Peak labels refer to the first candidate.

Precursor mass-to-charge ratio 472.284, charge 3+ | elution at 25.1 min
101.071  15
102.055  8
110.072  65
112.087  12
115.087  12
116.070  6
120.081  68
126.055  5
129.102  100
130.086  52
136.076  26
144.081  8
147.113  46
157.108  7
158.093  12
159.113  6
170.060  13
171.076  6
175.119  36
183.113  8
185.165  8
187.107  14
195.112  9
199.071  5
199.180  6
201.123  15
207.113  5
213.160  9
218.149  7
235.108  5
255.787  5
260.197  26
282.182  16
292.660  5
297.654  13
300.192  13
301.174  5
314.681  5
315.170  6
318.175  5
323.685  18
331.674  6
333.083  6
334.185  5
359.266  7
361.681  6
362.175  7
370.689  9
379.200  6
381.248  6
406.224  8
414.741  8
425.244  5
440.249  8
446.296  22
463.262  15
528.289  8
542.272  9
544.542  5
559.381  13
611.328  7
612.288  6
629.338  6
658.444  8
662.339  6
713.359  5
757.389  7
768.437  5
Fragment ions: 147.113 -> y1, 260.197 -> y2, 359.266 -> y3, 446.296 -> y4, 559.381 -> y5, 658.444 -> y6, 528.289 -> b4, 629.338 -> b5, 315.170 -> b5^2, 757.389 -> b6, 379.200 -> b6^2, 129.102 -> y1-18, 130.086 -> y1-17, 611.328 -> b5-18, 370.689 -> b6-17^2, 282.182 -> internal VIS-18, 300.192 -> internal VIS, 101.071 -> imm(Q), 102.055 -> imm(E), 112.087 -> imm(R-17)
Candidate: KRENTQVISVLK
Certainty: 99%
Alternative assignments: nothing close
Mods: none; Molecular formula: C61H111N19O19; Calculated mass: 1413.8304 Da; Neutral mass: 1413.830 Da

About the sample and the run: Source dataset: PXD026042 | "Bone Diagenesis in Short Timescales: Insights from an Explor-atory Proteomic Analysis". Species sampled: Rattus rattus. Bone decalcified in 10% formic acid; the insoluble pellet was extracted with guanidine hydrochloride, buffer-exchanged, reduced, alkylated, trypsin-digested and C18-desalted; nanoLC-MS/MS on a Q Exactive Plus with a top-10 DDA method. Sample details: material: limb bone; extract: acid-insoluble guanidine hydrochloride extract. Proteins were digested with trypsin.